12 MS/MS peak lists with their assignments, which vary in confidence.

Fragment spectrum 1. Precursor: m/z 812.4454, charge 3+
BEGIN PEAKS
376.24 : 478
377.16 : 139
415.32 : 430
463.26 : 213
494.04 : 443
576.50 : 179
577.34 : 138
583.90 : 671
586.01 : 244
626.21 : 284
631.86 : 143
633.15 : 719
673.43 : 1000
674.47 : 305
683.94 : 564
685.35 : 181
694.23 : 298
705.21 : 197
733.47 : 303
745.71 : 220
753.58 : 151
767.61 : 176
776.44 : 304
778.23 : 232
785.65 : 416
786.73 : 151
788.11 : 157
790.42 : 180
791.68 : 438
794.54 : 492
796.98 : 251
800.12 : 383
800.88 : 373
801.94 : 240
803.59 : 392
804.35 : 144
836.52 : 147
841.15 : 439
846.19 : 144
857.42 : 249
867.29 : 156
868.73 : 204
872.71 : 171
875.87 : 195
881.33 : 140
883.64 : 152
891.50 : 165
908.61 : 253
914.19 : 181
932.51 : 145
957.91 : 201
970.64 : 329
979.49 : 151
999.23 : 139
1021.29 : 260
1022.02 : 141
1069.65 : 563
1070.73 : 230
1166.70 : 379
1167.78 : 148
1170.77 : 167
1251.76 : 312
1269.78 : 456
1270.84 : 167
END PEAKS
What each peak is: y1 +K[TMT6plex] (376.24), y2 +S (463.26), y3 +L (576.50), y4 +P (673.43), y5++ +R (415.32), y8 +GEC[Trioxidation] (1166.70), y8++ (583.90), y9++ +V (633.15), y10++ +T (683.94), y11++ +V (733.47), y12++ +I (790.42), y14++ +GD (875.87), y15++ +I (932.51), b4 (685.35), b6 +GD (857.42), b7 +I (970.64), b8 +V (1069.65), b9 +T (1170.77), b9++ (586.01), b10 +V (1269.78), y1 isotope (377.16), y4 isotope (674.47), b8 isotope (1070.73), y8 isotope (1167.78), b10 isotope (1270.84)
Potential peptides:
1) [TMT6plex]-DVQIGDIVTVGEC[Trioxidation]RPLSK[TMT6plex] - 0.85
Formula: C98[13C]8H181N25[15N]2O35S
Mass error: +0.0 ppm
Intensity explained: 48%
Residues the ladder does not order: D1-Q3, G5-D6, G11-C13

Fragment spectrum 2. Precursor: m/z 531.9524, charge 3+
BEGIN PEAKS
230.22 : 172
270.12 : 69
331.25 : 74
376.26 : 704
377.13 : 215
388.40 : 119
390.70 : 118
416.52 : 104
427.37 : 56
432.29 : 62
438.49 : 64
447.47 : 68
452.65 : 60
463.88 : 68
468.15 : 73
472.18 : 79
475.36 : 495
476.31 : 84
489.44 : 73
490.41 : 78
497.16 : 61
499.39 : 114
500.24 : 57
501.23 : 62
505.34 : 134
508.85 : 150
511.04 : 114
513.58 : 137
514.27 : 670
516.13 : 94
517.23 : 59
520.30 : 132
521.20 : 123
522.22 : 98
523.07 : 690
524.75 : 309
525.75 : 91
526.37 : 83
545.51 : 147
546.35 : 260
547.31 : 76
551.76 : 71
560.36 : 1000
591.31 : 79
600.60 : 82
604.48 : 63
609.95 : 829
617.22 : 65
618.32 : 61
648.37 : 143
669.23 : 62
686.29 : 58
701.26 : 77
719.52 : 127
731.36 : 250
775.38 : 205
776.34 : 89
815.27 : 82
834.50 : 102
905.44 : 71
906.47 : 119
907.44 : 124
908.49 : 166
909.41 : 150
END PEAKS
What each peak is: y1 +K[TMT6plex] (376.26), y2 +V (475.36), y3 +A (546.35), b7++ (468.15), b8++ +I (524.75), b9++ +A (560.36), b10++ +V (609.95), y1 isotope (377.13), y2 isotope (476.31), y3 isotope (547.31)
Potential peptides:
1) NRQEYEDIAVK[TMT6plex] - 0.98
Formula: C66[13C]4H113N18[15N]O23
Mass error: -0.5 ppm
Intensity explained: 38%
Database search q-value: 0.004
Residues the ladder does not order: N1-D7

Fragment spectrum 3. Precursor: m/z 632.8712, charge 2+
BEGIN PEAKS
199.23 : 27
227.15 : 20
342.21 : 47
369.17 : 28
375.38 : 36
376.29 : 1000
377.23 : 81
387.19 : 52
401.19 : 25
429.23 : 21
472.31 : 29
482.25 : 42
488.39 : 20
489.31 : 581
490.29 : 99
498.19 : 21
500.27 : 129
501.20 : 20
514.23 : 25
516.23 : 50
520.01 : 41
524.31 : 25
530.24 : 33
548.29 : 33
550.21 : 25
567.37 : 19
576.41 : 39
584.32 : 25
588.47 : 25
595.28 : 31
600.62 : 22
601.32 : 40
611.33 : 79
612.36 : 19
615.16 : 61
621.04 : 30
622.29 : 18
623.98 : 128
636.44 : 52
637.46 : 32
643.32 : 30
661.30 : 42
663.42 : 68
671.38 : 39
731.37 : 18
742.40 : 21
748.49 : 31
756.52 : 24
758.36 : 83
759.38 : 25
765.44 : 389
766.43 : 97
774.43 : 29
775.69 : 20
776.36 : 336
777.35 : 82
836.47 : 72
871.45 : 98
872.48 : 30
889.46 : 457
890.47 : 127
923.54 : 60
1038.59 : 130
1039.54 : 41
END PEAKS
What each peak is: y1 +K[TMT6plex] (376.29), y2 +I (489.31), y3 +F (636.44), y4 +E (765.44), y5 +A (836.47), y6 +S (923.54), y7 +D (1038.59), y8++ +L (576.41), b2 +IL (227.15), b3 +D (342.21), b4 +S (429.23), b5 +A (500.27), b7 +EF (776.36), b8 +I (889.46), b5-H2O (482.25), b6-H2O (611.33), b7-H2O (758.36), b8-H2O (871.45), a2 (199.23), a4 (401.19), a6 (601.32), precursor-H2O++ (623.98), y1 isotope (377.23), y2 isotope (490.29), b5 isotope (501.20), b6-H2O isotope (612.36), b7-H2O isotope (759.38), y4 isotope (766.43), b7 isotope (777.35), b8-H2O isotope (872.48), b8 isotope (890.47), y7 isotope (1039.54)
Potential peptides:
1) ILDSAEFIK[TMT6plex] - 0.99
Formula: C56[13C]4H98N11[15N]O17
Mass error: +0.1 ppm
Intensity explained: 82%
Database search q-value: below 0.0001
Residues the ladder does not order: none

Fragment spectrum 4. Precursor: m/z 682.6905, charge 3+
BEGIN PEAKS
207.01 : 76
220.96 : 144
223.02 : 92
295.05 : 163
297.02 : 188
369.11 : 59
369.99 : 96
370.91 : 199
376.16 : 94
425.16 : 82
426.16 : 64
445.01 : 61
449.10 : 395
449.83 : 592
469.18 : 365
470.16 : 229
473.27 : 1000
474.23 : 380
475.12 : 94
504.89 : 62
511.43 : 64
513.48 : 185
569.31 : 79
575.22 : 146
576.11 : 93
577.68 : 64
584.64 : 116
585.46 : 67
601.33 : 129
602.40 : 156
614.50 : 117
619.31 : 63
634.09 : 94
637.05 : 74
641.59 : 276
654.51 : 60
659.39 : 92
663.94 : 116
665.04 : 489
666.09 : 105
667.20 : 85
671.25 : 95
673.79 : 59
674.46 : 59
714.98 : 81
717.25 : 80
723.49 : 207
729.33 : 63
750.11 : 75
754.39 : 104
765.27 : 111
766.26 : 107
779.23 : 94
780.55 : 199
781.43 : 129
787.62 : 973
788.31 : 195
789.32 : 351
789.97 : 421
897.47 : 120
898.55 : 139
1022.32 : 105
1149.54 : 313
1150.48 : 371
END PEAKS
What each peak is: y1 +K[TMT6plex] (376.16), y2 +P (473.27), y3 +Q (601.33), y4 +Q (729.33), y6 +PA (897.47), y6++ (449.10), y7++ +Q (513.48), y8++ +Q (577.68), y9++ +Q (641.59), y12++ +PAQ (789.32), b4 (469.18), b6 +PA (637.05), b7 +Q (765.27), b9++ +QQ (511.43), b10 +Q (1149.54), b10++ (575.22), b12++ +PA (659.39), b13++ +Q (723.49), b14++ +Q (787.62), b6-H2O (619.31), y2 isotope (474.23)
Potential peptides:
1) DPQQPAQQQQPAQQPK[TMT6plex] - 0.99
Formula: C84[13C]4H141N26[15N]O29
Mass error: +0.2 ppm
Intensity explained: 47%
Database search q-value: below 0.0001
Residues the ladder does not order: D1-Q4, P5-A6, P11-A12

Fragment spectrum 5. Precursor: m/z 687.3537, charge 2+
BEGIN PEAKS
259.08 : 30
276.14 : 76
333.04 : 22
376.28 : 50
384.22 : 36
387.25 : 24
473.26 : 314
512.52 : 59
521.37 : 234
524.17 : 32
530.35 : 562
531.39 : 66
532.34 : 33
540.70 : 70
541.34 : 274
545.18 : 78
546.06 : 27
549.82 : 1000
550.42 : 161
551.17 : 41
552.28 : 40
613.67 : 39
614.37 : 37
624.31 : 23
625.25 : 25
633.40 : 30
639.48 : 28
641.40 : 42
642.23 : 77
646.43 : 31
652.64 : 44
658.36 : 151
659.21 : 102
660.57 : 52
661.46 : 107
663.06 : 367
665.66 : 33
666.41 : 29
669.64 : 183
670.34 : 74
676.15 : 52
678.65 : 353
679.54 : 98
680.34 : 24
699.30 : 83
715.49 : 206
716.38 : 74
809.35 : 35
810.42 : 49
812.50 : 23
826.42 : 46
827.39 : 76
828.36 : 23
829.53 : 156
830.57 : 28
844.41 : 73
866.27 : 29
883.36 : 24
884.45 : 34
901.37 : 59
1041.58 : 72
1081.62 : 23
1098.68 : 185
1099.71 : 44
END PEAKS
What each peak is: y1 +K[TMT6plex] (376.28), y2 +P (473.26), y3 +G (530.35), y4 +Q (658.36), y5 +G (715.49), y6 +N (829.53), y8 +PD (1041.58), y8++ (521.37), y9 +G (1098.68), y9++ (549.82), b2 +FQ (276.14), b3 +G (333.04), b5 +PD (545.18), b8 +NGQ (844.41), b9 +G (901.37), y6-NH3 (812.50), y9-NH3 (1081.62), b2-NH3 (259.08), b6-NH3 (642.23), b7-NH3 (699.30), b8-H2O (826.42), b8-NH3 (827.39), b9-H2O (883.36), b9-NH3 (884.45), precursor-H2O++ (678.65), y3 isotope (531.39), b5 isotope (546.06), b8-NH3 isotope (828.36), y6 isotope (830.57), y9 isotope (1099.71)
Potential peptides:
1) FQGPDNGQGPK[TMT6plex] - 0.99
Formula: C57[13C]4H93N16[15N]O19
Mass error: -0.7 ppm
Intensity explained: 64%
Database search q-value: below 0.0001
Residues the ladder does not order: F1-Q2, P4-D5

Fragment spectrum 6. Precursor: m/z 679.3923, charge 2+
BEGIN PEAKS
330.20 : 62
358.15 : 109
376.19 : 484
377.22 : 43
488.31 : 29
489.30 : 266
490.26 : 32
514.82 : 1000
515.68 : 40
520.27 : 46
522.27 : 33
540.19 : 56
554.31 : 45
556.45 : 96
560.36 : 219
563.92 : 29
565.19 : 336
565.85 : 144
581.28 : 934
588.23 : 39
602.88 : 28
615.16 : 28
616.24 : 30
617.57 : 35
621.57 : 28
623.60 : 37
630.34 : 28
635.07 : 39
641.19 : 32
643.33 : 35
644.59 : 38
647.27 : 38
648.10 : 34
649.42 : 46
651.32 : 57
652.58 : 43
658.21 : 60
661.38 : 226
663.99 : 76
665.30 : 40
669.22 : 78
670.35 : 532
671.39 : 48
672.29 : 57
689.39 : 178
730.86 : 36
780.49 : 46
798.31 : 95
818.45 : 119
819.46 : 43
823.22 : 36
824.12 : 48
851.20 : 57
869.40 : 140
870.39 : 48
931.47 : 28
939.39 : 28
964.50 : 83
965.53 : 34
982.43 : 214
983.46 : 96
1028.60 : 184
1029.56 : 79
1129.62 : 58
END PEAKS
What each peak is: y1 +K[TMT6plex] (376.19), y2 +I (489.30), y3 +A (560.36), y4 +E (689.39), y5 +E (818.45), y6 +L (931.47), y7 +P (1028.60), y7++ (514.82), y8 +T (1129.62), y8++ (565.19), b3 +VET (330.20), b5 +PL (540.19), b6 +E (669.22), b7 +E (798.31), b8 +A (869.40), b9 +I (982.43), y1-H2O (358.15), y8-H2O++ (556.45), b5-H2O (522.27), b6-H2O (651.32), b9-H2O (964.50), precursor-H2O++ (670.35), y1 isotope (377.22), y2 isotope (490.26), y5 isotope (819.46), b8 isotope (870.39), b9-H2O isotope (965.53), b9 isotope (983.46), y7 isotope (1029.56)
Potential peptides:
1) VETPLEEAIK[TMT6plex] - 0.99
Formula: C58[13C]4H105N12[15N]O20
Mass error: -0.2 ppm
Intensity explained: 65%
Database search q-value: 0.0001
Residues the ladder does not order: V1-E2

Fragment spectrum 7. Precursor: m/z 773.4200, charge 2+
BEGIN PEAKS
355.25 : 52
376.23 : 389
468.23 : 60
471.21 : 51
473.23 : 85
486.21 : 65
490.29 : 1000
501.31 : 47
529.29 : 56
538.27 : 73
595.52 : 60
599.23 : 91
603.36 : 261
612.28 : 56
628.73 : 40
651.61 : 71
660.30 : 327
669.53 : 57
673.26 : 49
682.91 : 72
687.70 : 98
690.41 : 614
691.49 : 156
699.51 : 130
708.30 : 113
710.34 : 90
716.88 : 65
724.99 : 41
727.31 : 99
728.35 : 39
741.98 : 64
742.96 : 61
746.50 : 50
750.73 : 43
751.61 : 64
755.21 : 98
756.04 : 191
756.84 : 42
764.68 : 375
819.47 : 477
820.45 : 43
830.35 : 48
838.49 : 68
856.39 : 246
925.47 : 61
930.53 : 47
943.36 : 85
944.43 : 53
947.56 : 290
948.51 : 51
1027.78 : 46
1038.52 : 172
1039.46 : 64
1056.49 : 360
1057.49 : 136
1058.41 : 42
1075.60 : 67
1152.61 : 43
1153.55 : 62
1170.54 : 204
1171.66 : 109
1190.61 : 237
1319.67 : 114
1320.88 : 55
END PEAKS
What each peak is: y1 +K[TMT6plex] (376.23), y2 +N (490.29), y3 +L (603.36), y4 +S (690.41), y5 +E (819.47), y6 +Q (947.56), y7 +Q (1075.60), y7++ (538.27), y8 +D (1190.61), y9 +E (1319.67), y9++ (660.30), y10++ +I (716.88), b4 (471.21), b5 +Q (599.23), b6 +Q (727.31), b7 +E (856.39), b8 +S (943.36), b9 +L (1056.49), b10 +N (1170.54), y2-NH3 (473.23), y6-NH3 (930.53), b6-NH3 (710.34), b7-H2O (838.49), b8-H2O (925.47), b9-H2O (1038.52), b10-H2O (1152.61), b10-NH3 (1153.55), precursor-H2O++ (764.68), y4 isotope (691.49), b6 isotope (728.35), y5 isotope (820.45), b8 isotope (944.43), y6 isotope (948.51), b9 isotope (1057.49), b10 isotope (1171.66)
Potential peptides:
1) IIEDQQESLNK[TMT6plex] - 0.99
Formula: C63[13C]4H113N16[15N]O24
Mass error: +0.4 ppm
Intensity explained: 77%
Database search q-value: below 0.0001
Residues the ladder does not order: none

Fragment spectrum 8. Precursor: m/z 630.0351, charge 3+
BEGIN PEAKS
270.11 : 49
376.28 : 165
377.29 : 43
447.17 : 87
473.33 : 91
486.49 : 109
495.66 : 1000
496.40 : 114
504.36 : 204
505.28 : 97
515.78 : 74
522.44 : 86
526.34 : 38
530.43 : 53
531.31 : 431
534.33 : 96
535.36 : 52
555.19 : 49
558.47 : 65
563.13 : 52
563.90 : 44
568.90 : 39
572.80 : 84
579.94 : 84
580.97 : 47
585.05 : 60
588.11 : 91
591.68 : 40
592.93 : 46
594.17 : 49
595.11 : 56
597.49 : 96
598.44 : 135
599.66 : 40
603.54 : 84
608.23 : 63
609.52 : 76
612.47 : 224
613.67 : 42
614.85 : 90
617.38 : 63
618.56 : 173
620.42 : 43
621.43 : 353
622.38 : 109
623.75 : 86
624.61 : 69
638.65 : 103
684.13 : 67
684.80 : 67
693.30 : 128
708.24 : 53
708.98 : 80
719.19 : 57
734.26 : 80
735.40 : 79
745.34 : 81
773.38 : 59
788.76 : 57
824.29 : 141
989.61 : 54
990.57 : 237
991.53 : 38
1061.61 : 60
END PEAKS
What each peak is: y1 +K[TMT6plex] (376.28), y2 +Q (504.36), y3 +I (617.38), y4 +Q (745.34), y7++ +GEQ (530.43), y8++ +K[TMT6plex] (708.98), y8+++ (473.33), b8++ (572.80), b10++ +QI (693.30), y1 isotope (377.29)
Potential peptides:
1) LTEQK[TMT6plex]GEQQIQK[TMT6plex] - 0.70

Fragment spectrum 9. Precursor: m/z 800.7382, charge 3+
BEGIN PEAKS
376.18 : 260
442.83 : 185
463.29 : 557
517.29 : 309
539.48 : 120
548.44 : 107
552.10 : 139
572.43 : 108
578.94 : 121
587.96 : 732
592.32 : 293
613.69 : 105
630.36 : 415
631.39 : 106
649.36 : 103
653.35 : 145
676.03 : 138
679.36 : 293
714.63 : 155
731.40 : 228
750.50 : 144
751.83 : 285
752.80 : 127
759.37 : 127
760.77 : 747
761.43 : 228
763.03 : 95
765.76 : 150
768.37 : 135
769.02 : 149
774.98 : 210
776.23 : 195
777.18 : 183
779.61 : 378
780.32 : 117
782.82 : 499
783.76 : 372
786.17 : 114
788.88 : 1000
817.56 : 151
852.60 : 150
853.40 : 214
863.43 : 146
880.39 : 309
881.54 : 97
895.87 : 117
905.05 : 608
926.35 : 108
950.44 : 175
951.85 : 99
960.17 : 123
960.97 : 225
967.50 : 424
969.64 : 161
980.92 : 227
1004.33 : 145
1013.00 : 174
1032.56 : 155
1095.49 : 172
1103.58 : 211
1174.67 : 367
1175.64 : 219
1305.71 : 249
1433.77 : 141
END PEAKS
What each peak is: y1 +K[TMT6plex] (376.18), y2 +S (463.29), y3 +E (592.32), y4 +S (679.36), y6 +SN (880.39), y7 +S (967.50), y8 +Q (1095.49), y8++ (548.44), y9++ +M (613.69), y10++ +A (649.36), b3 +[TMT6plex]-STV (517.29), b4 +L (630.36), b5 +T (731.40), b8 +N[Deamidated]GE (1032.56), b9 +A (1103.58), b10 +A (1174.67), b10++ (587.96), b11 +M (1305.71), b11++ (653.35), b12 +Q (1433.77), b13++ +S (760.77), b16++ +SNS (905.05), b17++ +E (969.64), b18++ +S (1013.00), y6-NH3 (863.43), y7-NH3 (950.44), y13-H2O++ (769.02), b10-H2O++ (578.94), b13-H2O++ (751.83), b15-H2O++ (852.60), b16-H2O++ (895.87), b4 isotope (631.39), y6 isotope (881.54), b10 isotope (1175.64)
Potential peptides:
1) [TMT6plex]-STVLTN[Deamidated]GEAAMQSSNSESK[TMT6plex] - 0.95
Formula: C92[13C]8H168N24[15N]2O39S
Mass error: +1.5 ppm
Intensity explained: 59%
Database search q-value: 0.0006
Residues the ladder does not order: S1-V3, N6-E8, S14-N15

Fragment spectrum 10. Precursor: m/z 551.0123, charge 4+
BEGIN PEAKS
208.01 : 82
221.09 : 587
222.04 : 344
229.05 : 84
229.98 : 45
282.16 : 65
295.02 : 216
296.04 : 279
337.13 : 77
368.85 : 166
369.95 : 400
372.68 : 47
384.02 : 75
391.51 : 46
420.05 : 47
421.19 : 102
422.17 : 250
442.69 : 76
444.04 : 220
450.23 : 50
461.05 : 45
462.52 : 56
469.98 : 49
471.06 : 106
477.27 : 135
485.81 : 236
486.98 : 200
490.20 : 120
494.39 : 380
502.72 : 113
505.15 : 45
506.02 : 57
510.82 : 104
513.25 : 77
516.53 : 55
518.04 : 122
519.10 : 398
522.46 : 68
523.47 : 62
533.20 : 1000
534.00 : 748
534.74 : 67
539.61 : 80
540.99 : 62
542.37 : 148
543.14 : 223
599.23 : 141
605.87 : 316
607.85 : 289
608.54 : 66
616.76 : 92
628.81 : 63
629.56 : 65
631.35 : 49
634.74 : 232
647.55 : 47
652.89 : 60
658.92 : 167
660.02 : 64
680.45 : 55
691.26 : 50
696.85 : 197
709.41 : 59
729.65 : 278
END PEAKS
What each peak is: y9++ (485.81), y13++ (729.65), y14+++ +K[TMT6plex] (605.87), y15+++ +S (634.74), y17+++ +DA (696.85), b2 +ID (229.05), b7++ (494.39), b9++ +ED (616.76), b11++ +EG (709.41), b12+++ +H (519.10), b3-H2O (282.16), y10++ or y5-NH3 (543.14)
Potential peptides:
1) IDASK[TMT6plex]NEEDEGHSNSSPR - 0.99
Formula: C85[13C]4H142N27[15N]O37
Mass error: +0.3 ppm
Intensity explained: 25%
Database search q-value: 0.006
Residues the ladder does not order: N6-E7, E8-D9, E10-G11, S13-R18

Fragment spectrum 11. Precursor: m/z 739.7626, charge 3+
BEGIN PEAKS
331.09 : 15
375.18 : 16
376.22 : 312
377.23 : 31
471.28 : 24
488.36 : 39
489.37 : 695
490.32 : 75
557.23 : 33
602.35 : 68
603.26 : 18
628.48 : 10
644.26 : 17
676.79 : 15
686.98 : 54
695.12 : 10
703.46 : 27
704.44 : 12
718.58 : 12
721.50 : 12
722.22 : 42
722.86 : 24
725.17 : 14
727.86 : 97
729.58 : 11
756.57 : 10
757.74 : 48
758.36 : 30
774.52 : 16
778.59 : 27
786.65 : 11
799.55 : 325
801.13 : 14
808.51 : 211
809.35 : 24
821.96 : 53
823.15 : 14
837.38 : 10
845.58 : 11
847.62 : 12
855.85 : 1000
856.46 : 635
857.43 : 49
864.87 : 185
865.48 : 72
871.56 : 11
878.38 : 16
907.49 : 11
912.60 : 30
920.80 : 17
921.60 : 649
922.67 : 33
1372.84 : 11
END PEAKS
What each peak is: y1 +K[TMT6plex] (376.22), y2 +L (489.37), y3 +L (602.35), y4 +T (703.46), b5 (557.23), b8 +SGG (758.36), b14++ (686.98), b15++ +A (722.86), b16++ +A (757.74), b17++ +T (808.51), b18++ +L (864.87), b19++ +L (921.60), y2-H2O (471.28), y14-H2O++ (778.59), y15-H2O++ (821.96), b17-H2O++ (799.55), b18-H2O++ (855.85), b19-H2O++ (912.60), y1 isotope (377.23), y2 isotope (490.32), y3 isotope (603.26), y4 isotope (704.44)
Potential peptides:
1) IGC[Carbamidomethyl]LLSGGLDSSLVAATLLK[TMT6plex] - 0.99
Formula: C95[13C]4H174N23[15N]O30S
Mass error: +0.3 ppm
Intensity explained: 75%
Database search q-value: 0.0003
Residues the ladder does not order: I1-L5, S6-G8, L9-V14

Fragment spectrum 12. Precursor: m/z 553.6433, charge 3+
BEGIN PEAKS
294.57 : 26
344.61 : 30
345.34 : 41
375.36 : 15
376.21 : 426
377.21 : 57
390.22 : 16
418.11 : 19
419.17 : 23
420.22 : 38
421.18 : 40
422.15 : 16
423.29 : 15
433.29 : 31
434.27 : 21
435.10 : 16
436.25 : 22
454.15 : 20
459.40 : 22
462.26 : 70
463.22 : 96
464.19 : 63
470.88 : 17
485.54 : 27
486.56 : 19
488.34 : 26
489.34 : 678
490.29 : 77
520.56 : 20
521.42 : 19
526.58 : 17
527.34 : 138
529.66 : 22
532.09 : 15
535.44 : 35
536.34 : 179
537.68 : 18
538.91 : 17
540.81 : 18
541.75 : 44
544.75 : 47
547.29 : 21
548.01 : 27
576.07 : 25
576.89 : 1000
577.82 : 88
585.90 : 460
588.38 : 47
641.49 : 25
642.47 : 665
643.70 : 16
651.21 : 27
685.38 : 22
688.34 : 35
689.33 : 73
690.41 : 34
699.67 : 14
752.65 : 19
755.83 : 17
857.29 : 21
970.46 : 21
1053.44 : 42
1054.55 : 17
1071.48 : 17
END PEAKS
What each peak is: y1 +K[TMT6plex] (376.21), y2 +L (489.34), y4 +TV (689.33), b7 (857.29), b8 +I (970.46), b9++ +T (536.34), b10++ +V (585.90), b11++ +L (642.47), b9-H2O (1053.44), b9-H2O++ (527.34), b10-H2O++ (576.89), y1 isotope (377.21), y2 isotope (490.29), y4 isotope (690.41), b9-H2O isotope (1054.55)
Potential peptides:
1) VQQQEDEITVLK[TMT6plex] - 0.75

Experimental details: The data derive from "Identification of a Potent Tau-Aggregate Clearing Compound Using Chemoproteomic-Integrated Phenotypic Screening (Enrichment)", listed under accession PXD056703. The sample was taken from Homo sapiens. The sample: strain: SH-SY5Y; material: cell lysate; extract: streptavidin enrichment of probe-labelled proteins. The proteins had been digested by trypsin. Measured on Orbitrap Fusion Lumos (CID). Fragment tolerance: 0.5 m/z.